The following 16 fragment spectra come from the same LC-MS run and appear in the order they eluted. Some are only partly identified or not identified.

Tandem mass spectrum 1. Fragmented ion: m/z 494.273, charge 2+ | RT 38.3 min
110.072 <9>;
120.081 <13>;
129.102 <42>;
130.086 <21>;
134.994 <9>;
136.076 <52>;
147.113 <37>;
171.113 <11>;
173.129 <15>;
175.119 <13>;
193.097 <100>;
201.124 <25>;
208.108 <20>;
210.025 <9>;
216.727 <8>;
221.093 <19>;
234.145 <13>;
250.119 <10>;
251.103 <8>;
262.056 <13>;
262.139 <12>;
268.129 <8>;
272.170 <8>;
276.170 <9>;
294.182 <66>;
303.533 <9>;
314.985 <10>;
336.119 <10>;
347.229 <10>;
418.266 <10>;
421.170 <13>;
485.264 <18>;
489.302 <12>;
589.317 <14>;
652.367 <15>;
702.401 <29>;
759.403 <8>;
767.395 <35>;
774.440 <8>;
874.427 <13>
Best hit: (ac)-DKIDVIDK (90%)
Modifications: acetylation on the N-terminus | Share of listed intensity explained: 24% | Bond coverage: 4 of 7 | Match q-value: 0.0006 | Residues whose order the peaks leave open: D1-K2, D4-I6
What each peak is: 147.11 y1, 262.14 y2, 589.32 y5, 702.40 y6, 129.10 y1-H2O, 130.09 y1-NH3, 268.13 b2-H2O, 485.26 parent-H2O++

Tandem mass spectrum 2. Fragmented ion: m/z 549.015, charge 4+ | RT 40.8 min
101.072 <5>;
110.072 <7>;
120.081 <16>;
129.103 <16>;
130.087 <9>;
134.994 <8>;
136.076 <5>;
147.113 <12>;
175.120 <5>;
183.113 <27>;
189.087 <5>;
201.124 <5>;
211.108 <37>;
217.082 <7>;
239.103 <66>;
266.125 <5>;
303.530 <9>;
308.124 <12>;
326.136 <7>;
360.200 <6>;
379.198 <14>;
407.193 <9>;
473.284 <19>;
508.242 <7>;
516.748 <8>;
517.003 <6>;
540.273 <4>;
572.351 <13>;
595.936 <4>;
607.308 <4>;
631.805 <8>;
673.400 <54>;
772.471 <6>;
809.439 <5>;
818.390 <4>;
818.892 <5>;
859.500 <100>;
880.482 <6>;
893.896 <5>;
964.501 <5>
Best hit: GAHYKPEFPDRNDEEFLK selected as M+1 (50%)
What each peak is: 147.11 y1, 631.81 y10++, 818.39 y13++, 266.13 b3, 595.94 b15+++, 129.10 y1-H2O, 130.09 y1-NH3, 101.07 a2, 110.07 immonium H, 120.08 immonium F, 136.08 immonium Y, 818.89 y13++ iso1

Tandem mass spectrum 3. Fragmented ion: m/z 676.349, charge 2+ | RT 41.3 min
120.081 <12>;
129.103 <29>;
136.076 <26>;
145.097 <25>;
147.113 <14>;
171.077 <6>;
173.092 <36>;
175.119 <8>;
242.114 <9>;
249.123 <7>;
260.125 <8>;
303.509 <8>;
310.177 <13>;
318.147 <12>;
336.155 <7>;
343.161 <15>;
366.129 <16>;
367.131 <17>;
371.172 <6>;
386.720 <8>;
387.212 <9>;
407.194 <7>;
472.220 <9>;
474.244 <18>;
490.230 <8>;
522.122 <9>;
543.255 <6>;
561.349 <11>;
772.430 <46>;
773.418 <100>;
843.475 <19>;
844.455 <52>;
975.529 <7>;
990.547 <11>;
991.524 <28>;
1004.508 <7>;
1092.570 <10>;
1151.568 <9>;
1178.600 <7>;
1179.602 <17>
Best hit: TASTFAPN(deam)ATITR (85%)
Modifications: deamidation on N8 | Share of listed intensity explained: 55% | Bond coverage: 6 of 12 | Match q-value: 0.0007 | Residues whose order the peaks leave open: T1-A2, P7-T12
What each peak is: 175.12 y1, 773.42 y7, 387.21 y7++, 844.46 y8, 991.52 y9, 1092.57 y10, 1179.60 y11, 173.09 b2, 260.13 b3, 242.11 b3-H2O, 343.16 b4-H2O, 490.23 b5-H2O, 145.10 a2, 249.12 int(TF), 318.15 int(STF-H2O), 336.16 int(STF), 407.19 int(ASTF), 120.08 immonium F

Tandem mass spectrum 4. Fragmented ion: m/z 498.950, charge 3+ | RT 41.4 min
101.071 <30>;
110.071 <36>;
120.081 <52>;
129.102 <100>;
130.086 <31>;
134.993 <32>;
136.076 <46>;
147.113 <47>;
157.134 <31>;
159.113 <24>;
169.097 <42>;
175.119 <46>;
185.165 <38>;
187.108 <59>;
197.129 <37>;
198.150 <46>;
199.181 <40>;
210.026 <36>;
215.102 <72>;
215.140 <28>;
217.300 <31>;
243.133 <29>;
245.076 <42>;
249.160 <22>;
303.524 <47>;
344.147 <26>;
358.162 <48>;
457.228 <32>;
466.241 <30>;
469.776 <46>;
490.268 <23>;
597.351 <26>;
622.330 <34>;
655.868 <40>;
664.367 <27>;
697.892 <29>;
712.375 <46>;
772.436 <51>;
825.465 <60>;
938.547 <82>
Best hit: VDELVLIDANHKK selected as M+1 (99%)
Modifications: none | Share of listed intensity explained: 45% | Bond coverage: 9 of 12 | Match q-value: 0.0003 | Residues whose order the peaks leave open: A9-K12
What each peak is: 147.11 y1, 597.35 y5, 712.38 y6, 825.47 y7, 938.55 y8, 469.78 y8++, 697.89 y12++, 215.10 b2, 344.15 b3, 457.23 b4, 129.10 y1-H2O, 130.09 y1-NH3, 187.11 a2, 358.16 int(DEL), 110.07 immonium H

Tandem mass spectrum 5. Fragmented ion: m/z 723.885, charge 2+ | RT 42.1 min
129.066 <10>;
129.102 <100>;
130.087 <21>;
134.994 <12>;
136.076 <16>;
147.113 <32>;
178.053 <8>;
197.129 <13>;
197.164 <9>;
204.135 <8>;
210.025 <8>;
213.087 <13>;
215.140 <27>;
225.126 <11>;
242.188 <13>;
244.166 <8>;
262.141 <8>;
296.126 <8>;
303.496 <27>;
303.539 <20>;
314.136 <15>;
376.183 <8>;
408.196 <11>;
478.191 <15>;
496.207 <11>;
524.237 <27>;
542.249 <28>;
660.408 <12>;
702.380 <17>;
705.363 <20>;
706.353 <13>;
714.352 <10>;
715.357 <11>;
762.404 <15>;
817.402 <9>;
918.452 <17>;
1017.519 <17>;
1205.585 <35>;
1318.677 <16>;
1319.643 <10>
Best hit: K(me)VGMVTDLGGVNDK (35%)
What each peak is: 147.11 y1, 262.14 y2, 376.18 y3, 702.38 y7, 817.40 y8, 918.45 y9, 1017.52 y10, 1205.59 y12, 242.19 b2, 129.10 y1-H2O, 130.09 y1-NH3

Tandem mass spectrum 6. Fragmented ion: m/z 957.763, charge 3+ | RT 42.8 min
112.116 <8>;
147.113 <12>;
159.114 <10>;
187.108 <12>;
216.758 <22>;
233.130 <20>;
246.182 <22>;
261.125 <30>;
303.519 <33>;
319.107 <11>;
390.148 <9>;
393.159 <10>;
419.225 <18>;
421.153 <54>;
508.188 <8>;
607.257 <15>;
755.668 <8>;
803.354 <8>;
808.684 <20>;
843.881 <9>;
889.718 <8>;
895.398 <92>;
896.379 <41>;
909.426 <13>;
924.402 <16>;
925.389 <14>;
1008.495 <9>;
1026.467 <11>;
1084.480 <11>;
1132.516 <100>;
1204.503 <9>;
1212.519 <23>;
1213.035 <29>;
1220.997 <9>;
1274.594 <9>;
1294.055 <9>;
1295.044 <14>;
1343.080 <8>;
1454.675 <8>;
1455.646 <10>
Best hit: VSPYC(cam)PDC(cam)QTTLSSHEVAQGYEDVK selected as M+1 (90%)
Modifications: carbamidomethylation on C5 and carbamidomethylation on C8 | Share of listed intensity explained: 41% | Bond coverage: 11 of 24 | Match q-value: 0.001 | Residues whose order the peaks leave open: P6-D7, C8-S14, H15-E16, A18-D23
What each peak is: 147.11 y1, 246.18 y2, 909.43 y8, 1008.50 y9, 1274.59 y11, 1026.47 y18++, 1132.52 y20++, 1212.52 y21++, 1294.06 y22++, 924.40 y24+++, 187.11 b2, 607.26 b5, 159.11 a2, 421.15 int(PYC(cam)), 508.19 int(SPYC(cam))

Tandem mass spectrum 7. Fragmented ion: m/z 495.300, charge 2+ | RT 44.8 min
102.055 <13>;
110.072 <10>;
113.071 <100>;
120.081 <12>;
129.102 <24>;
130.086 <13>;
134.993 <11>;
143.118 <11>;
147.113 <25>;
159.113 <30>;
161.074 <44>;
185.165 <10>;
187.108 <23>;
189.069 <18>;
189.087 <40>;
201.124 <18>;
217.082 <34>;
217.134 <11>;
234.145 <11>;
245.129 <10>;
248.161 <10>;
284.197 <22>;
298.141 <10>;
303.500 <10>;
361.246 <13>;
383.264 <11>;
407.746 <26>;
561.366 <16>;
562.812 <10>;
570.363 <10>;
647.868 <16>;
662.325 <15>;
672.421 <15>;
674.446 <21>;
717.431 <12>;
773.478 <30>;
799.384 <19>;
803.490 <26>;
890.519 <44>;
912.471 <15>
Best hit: KSIQASKAR selected as M+1 (30%); alternatively VSLKLGGMGK (10%)
The fragments do not clearly separate these candidates.
What each peak is (first sequence): 773.48 y7, 407.75 b8++

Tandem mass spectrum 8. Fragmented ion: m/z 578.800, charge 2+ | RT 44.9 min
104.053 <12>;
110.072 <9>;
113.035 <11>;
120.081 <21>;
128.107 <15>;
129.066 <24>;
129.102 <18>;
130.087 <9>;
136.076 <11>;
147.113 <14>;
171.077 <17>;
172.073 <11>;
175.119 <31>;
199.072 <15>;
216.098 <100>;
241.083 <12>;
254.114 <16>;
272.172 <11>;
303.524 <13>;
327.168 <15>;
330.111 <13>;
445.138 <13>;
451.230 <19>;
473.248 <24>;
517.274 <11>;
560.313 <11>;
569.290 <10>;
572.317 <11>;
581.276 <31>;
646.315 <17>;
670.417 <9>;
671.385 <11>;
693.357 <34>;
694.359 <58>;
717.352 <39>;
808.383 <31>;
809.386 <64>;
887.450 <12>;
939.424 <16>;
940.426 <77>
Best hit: (ac)-LNGLAEAEAAR (90%)
Modifications: acetylation on the N-terminus | Share of listed intensity explained: 19% | Bond coverage: 6 of 10 | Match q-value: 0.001 | Residues whose order the peaks leave open: L1-N2, A7-A10
What each peak is: 175.12 y1, 517.27 y5, 646.32 y6, 717.35 y7, 887.45 y9, 327.17 b3, 693.36 b7-H2O, 128.11 a1

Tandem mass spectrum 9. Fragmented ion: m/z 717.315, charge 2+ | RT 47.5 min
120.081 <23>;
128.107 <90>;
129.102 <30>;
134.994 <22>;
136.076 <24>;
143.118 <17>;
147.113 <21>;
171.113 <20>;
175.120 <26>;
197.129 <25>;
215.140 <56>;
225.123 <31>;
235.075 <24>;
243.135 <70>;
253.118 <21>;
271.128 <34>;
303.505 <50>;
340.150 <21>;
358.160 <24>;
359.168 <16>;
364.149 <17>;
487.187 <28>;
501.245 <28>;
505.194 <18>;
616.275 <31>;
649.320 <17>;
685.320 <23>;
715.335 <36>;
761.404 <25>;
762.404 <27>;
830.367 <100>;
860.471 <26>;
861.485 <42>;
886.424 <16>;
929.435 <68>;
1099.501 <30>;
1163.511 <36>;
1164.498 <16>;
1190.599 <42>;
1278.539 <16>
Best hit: (ac)-LDSM(ox)VDVDYYR (85%)
Modifications: acetylation on the N-terminus and oxidation on M4 | Share of listed intensity explained: 58% | Bond coverage: 9 of 10 | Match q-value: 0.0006 | Residues whose order the peaks leave open: none
What each peak is: 175.12 y1, 501.25 y3, 616.28 y4, 715.34 y5, 830.37 y6, 929.44 y7, 1163.51 y9, 1278.54 y10, 271.13 b2, 358.16 b3, 505.19 b4, 1099.50 y9-CH4SO, 253.12 b2-H2O, 340.15 b3-H2O, 487.19 b4-H2O, 128.11 a1, 243.14 a2, 685.32 parent-CH4SO++, 235.08 int(SM(ox)), 136.08 immonium Y

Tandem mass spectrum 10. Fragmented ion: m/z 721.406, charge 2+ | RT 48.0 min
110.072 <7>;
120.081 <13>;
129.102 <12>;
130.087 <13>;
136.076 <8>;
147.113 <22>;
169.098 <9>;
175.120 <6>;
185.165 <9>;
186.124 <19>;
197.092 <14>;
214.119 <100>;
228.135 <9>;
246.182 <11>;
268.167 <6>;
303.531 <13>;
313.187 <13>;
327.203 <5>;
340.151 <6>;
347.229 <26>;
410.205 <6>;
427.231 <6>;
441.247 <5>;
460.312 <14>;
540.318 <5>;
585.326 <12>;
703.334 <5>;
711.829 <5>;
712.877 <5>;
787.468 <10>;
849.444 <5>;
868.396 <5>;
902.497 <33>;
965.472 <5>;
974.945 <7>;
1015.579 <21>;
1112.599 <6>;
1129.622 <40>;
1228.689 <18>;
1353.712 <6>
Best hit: VNVNLDNNVITVK (99%)
Modifications: none | Share of listed intensity explained: 76% | Bond coverage: 9 of 12 | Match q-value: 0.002 | Residues whose order the peaks leave open: V1-N2, N7-V9
What each peak is: 147.11 y1, 246.18 y2, 347.23 y3, 460.31 y4, 787.47 y7, 902.50 y8, 1015.58 y9, 1129.62 y10, 1228.69 y11, 214.12 b2, 313.19 b3, 427.23 b4, 540.32 b5, 129.10 y1-H2O, 130.09 y1-NH3, 1112.60 y10-NH3, 197.09 b2-NH3, 410.21 b4-NH3, 965.47 b9-NH3, 186.12 a2, 228.14 int(NL), 327.20 int(VNL), 441.25 int(NVNL)

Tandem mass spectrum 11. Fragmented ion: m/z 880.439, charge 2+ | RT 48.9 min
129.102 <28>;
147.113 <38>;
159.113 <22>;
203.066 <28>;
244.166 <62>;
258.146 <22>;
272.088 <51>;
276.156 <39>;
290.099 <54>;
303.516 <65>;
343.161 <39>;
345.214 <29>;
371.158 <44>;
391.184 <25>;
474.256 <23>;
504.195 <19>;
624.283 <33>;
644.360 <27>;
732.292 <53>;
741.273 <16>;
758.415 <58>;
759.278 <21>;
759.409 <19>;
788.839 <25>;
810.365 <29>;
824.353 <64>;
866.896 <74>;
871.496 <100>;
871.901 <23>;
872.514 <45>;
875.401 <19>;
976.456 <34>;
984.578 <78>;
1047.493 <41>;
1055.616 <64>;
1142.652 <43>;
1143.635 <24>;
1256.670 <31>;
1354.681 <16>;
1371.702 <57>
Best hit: SDSVDNSAILNGIETPK (99%)
Modifications: none | Share of listed intensity explained: 55% | Bond coverage: 14 of 16 | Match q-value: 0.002 | Residues whose order the peaks leave open: S1-D2, G12-I13
What each peak is: 147.11 y1, 244.17 y2, 345.21 y3, 474.26 y4, 644.36 y6, 758.42 y7, 871.50 y8, 984.58 y9, 1055.62 y10, 1142.65 y11, 1256.67 y12, 1371.70 y13, 203.07 b2, 290.10 b3, 504.20 b5, 129.10 y1-H2O, 1354.68 y13-NH3, 272.09 b3-H2O, 371.16 b4-H2O, 759.28 b8-NH3

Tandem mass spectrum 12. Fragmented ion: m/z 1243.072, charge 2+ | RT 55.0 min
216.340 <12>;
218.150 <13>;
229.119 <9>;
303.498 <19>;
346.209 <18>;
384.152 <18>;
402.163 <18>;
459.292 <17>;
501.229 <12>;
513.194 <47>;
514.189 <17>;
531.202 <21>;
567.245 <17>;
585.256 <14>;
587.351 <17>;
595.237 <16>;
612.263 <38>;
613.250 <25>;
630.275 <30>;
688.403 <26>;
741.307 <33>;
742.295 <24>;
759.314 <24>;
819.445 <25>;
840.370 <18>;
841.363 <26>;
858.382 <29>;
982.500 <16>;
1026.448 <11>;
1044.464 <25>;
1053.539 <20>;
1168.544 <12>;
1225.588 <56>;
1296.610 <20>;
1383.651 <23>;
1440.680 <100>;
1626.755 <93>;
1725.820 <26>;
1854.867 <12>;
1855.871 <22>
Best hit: ETGNEVEVWGSAGDAYMTQLQAK selected as M+1 (99%)
Modifications: none | Share of listed intensity explained: 88% | Bond coverage: 17 of 22 | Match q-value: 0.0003 | Residues whose order the peaks leave open: E1-N4, G13-D14, A22-K23
What each peak is: 218.15 y2, 346.21 y3, 459.29 y4, 587.35 y5, 688.40 y6, 819.45 y7, 982.50 y8, 1053.54 y9, 1225.59 y11, 1296.61 y12, 1383.65 y13, 1440.68 y14, 1626.76 y15, 1725.82 y16, 1854.87 y17, 402.16 b4, 531.20 b5, 630.28 b6, 759.31 b7, 858.38 b8, 1044.46 b9, 384.15 b4-H2O, 513.19 b5-H2O, 612.26 b6-H2O, 613.25 b6-NH3, 741.31 b7-H2O, 742.30 b7-NH3, 840.37 b8-H2O, 841.36 b8-NH3, 1026.45 b9-H2O, 229.12 int(EV), 1855.87 y17 iso1

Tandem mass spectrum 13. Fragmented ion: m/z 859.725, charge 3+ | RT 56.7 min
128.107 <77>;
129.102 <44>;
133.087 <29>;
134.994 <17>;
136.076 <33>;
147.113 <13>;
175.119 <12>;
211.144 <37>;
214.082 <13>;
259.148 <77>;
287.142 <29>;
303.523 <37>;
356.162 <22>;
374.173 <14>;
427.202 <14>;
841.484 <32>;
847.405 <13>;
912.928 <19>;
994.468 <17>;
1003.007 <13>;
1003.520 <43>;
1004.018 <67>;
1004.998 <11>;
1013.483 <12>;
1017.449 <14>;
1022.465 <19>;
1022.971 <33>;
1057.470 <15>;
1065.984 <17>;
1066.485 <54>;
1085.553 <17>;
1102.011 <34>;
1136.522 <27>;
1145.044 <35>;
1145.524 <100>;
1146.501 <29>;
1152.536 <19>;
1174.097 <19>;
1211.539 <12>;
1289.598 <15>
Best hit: LM(ox)SANGYN(deam)TATFHTNSVEFWNR (55%)
What each peak is: 175.12 y1, 1152.54 y9, 1289.60 y10, 912.93 y15++, 994.47 y16++, 1022.97 y17++, 136.08 immonium Y

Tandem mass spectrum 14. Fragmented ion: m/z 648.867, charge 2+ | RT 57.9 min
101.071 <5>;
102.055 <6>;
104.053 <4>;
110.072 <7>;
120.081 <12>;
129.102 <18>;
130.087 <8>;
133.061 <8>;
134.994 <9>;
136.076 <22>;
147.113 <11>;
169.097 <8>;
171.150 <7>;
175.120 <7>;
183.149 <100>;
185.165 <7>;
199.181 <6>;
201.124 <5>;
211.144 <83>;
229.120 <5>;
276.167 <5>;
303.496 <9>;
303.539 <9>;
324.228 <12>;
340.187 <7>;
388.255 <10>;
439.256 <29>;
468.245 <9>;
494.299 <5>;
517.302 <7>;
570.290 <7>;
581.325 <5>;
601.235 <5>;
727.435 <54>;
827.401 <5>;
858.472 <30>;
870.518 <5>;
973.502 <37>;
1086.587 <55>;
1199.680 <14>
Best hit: no confident match

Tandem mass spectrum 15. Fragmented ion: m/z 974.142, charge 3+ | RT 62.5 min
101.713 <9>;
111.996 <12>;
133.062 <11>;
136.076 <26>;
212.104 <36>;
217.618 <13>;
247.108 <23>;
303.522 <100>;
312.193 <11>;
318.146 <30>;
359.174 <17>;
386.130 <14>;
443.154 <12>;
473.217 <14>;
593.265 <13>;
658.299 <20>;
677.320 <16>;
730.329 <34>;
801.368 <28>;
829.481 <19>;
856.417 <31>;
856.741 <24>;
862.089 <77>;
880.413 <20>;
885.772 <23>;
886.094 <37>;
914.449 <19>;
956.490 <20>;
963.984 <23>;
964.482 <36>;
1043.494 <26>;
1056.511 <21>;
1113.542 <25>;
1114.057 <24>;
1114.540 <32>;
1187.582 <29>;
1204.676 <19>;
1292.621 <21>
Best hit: YTAPNFNGQGSEAAIELLELAHEGMTR selected as M+1 (90%)
Modifications: none | Share of listed intensity explained: 43% | Bond coverage: 9 of 26 | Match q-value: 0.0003 | Residues whose order the peaks leave open: Y1-A3, P4-F6, G8-Q9, G10-L18, E23-R27
What each peak is: 593.27 y5, 730.33 y6, 801.37 y7, 914.45 y8, 1043.49 y9, 963.98 y18++, 1056.51 y20++, 1113.54 y21++, 1292.62 y24++, 862.09 y24+++, 247.11 b2-H2O, 318.15 b3-H2O, 473.22 int(PNFN), 136.08 immonium Y, 964.48 y18++ iso1

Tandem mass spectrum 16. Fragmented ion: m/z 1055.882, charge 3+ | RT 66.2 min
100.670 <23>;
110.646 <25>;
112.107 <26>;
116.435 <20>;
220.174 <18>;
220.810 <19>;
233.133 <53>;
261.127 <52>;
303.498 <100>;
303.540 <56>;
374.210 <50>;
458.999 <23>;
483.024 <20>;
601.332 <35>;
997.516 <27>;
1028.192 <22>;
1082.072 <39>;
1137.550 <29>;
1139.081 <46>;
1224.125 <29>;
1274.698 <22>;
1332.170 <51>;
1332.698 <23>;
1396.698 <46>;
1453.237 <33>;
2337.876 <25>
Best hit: M(ox)LIEN(deam)TGLNGTQIDLATLDESAEKVGFIR (50%); alternatively M(ox)LIENTGLNGTQIDLATLDESAEKVGFIR selected as M+1 (5%)
The extra dalton could be deamidation or an isotope peak.
What each peak is (first sequence): 1082.07 y20++, 1139.08 y21++, 1224.13 y23++, 1332.17 y25++, 1396.70 y26++, 1453.24 y27++, 261.13 b2, 374.21 b3, 233.13 a2

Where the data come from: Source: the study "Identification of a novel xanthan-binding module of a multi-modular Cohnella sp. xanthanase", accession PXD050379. Organism: Cohnella sp. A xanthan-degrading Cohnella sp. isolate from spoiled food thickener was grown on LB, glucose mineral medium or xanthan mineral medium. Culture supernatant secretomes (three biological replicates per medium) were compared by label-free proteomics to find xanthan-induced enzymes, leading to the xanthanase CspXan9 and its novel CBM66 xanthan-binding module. Conditions of this sample: strain: 56 VKM B-36720; genome: JAZDQE000000000; material: culture supernatant (secretome); extract: in-gel tryptic digest. Cleaved with trypsin. Spectra were acquired by HCD fragmentation; the instrument was Q Exactive HF.